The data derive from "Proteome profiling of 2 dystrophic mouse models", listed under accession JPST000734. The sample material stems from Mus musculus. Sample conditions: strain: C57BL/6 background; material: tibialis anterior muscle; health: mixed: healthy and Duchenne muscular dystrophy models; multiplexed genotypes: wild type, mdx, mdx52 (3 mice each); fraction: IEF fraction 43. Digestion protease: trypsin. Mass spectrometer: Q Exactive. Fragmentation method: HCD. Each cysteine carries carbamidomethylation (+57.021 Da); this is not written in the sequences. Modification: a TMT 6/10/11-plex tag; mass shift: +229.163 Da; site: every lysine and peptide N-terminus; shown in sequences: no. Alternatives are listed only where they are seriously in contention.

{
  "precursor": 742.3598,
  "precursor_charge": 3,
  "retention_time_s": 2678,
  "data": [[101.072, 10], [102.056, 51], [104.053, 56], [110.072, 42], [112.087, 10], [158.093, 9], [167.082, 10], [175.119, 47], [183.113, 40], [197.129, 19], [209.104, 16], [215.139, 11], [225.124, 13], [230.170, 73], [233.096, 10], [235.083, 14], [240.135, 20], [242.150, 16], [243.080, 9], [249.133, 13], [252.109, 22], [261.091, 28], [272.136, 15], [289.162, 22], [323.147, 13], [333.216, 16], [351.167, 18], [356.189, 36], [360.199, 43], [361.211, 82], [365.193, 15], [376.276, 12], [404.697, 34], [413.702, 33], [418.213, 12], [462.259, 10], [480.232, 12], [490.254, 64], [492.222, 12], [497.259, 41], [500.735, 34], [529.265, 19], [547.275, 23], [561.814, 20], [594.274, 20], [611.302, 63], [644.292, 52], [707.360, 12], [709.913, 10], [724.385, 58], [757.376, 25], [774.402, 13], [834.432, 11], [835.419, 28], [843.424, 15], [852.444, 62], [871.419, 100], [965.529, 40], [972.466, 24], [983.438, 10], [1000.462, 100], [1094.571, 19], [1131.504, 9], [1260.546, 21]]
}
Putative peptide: MEGD[-18.0106]LNEMEIQLNHANR
ID confidence: 90%
Molecular formula: C89[13C]4H150N27[15N]O31S2 | Error: +0.4 ppm | Explained intensity: 80% | Bond coverage: 16 of 16 | Observed mass: 2224.058 Da | Residues the ladder does not order: none
Fragment annotation: 175.119 is y(1) +R, 289.162 is y(2) +N, 360.199 is y(3) +A, 497.259 is y(4) +H, 249.133 is y(4)++, 611.302 is y(5) +N, 724.385 is y(6) +L, 852.444 is y(7) +Q, 965.529 is y(8) +I, 1094.571 is y(9) +E, 361.211 is b(1) +M, 490.254 is b(2) +E, 547.275 is b(3) +G, 644.292 is b(4) +D[-18.0106], 757.376 is b(5) +L, 871.419 is b(6) +N, 1000.462 is b(7) +E, 1131.504 is b(8) +M, 1260.546 is b(9) +E, 158.093 is y(1)-NH3, 272.136 is y(2)-NH3, 480.232 is y(4)-NH3, 594.274 is y(5)-NH3, 707.360 is y(6)-NH3, 835.419 is y(7)-NH3, 418.213 is y(7)-NH3++, 529.265 is b(3)-H2O, 983.438 is b(7)-NH3, 333.216 is a(1), 462.259 is a(2), 843.424 is a(6), 972.466 is a(7), 209.104 is int(HA), 233.096 is int(EM-CO), 242.150 is int(IQ), 243.080 is int(EM-H2O), 252.109 is int(NH), 261.091 is int(EM), 323.147 is int(NHA), 365.193 is int(LNH), 101.072 is imm. Q, 102.056 is imm. E, 104.053 is imm. M, 110.072 is imm. H, 112.087 is imm. R-NH3, 230.170 is intact tag